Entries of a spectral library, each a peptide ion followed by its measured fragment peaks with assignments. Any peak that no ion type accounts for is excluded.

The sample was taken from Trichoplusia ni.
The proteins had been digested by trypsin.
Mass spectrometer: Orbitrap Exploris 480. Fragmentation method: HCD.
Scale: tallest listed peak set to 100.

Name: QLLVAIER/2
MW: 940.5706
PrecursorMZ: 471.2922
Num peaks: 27
157.1349 3 internal AI-CO
175.1201 25 y1
185.1299 2 internal AI
185.1663 7 internal LV-CO
213.1622 4 internal LV
214.1562 37 a2
224.1406 30 b2-H2O
225.1252 3 b2-NH3
242.1515 11 b2
243.1350 2 internal IE
284.1992 7 internal LVA
287.1376 7 y2-NH3
304.1639 6 y2
337.2251 9 b3-H2O
338.2086 10 b3-NH3
355.2374 9 b3
400.2219 4 y3-NH3
417.2475 18 y3
436.2965 3 b4-H2O
437.2793 5 b4-NH3
462.2902 32 p-H2O^2
488.2856 82 y4
507.3321 3 b5-H2O
587.3551 70 y5
683.4153 2 y6-NH3
700.4399 100 y6
813.5265 11 y7
Estimated probability: 0.99

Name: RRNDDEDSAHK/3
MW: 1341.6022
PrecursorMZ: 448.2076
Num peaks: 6
129.1032 43 y1-H2O
271.6448 57 b4^2
329.1591 44 b5^2
451.1950 69 b7^2
494.7113 45 b8^2
530.2310 100 b9^2
Estimated probability: 0.99

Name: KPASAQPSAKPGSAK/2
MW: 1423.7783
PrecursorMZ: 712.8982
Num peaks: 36
129.1034 23 y1-H2O
141.1037 5 internal PA-CO
169.0984 8 internal PA
209.1300 5 b2-NH3
226.1564 12 b2
256.1307 16 internal PAS
279.1833 18 b3-H2O
297.1934 7 b3
313.1531 13 internal QPS
327.1679 11 internal PASA
362.2042 8 y4
384.2270 26 b4
441.2481 13 y5-H2O
455.2271 20 internal PASAQ
455.2645 15 b5
459.2585 86 y5
565.3134 7 b6-H2O
566.2971 7 b6-NH3
583.3233 43 b6
587.3550 12 y6
639.8501 22 b14^2
640.3409 6 y14-NH3^2
648.8536 56 y14^2
703.8945 48 p-H2O^2
704.3923 57 p-NH3^2
824.4666 7 y9-H2O
838.4464 16 b9
842.4789 100 y9
948.5313 6 b10-H2O
953.5128 20 y10-NH3
966.5472 27 b10
970.5425 6 y10
1041.5735 12 y11
1128.6063 20 y12
1199.6420 25 y13
1296.6899 32 y14
Estimated probability: 0.99